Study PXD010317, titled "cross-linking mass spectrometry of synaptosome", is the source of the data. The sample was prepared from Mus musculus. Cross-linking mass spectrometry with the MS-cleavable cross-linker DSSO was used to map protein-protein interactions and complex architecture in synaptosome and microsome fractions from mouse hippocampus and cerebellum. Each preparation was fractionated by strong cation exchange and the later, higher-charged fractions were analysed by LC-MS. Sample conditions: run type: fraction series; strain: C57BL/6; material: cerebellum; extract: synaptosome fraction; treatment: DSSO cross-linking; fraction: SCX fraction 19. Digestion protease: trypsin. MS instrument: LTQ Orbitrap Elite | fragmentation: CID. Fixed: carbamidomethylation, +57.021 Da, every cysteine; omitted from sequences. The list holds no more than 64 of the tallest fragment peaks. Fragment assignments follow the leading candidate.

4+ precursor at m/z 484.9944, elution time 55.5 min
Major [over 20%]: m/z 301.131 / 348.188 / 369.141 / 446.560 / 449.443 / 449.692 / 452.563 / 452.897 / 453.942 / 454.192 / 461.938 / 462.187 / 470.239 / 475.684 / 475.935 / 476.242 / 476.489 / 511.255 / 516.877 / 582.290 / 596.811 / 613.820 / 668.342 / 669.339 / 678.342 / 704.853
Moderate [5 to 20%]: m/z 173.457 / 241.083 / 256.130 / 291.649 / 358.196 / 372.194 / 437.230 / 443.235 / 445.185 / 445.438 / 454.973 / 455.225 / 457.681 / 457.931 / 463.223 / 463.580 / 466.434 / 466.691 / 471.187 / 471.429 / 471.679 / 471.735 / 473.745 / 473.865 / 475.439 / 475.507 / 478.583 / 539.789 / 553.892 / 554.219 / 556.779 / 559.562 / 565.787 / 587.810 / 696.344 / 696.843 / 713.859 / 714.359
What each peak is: 582.290 is y5, 511.255 is y4, 452.897 is b12+++ isotope, 452.563 is b12+++, 476.242 is b13+++, 669.339 is b12-H2O++, 348.188 is y3, 704.853 is b13-H2O++, 678.342 is b12++, 256.130 is y4++, 714.359 is b13++ isotope, 713.859 is b13++, 556.779 is b10-H2O++, 291.649 is y5++, 241.083 is b2-NH3, 565.787 is b10++
Peptide candidates:
#1 EQLEVHHSLGPQAYSNK (0.90)
Chemical formula: C84H129N25O28; Monoisotopic mass: 1935.9439 Da; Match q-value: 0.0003; Protein: Dystonin (Dst, Q91ZU6); Taxon: Mus musculus; Neutral mass: 1935.948 Da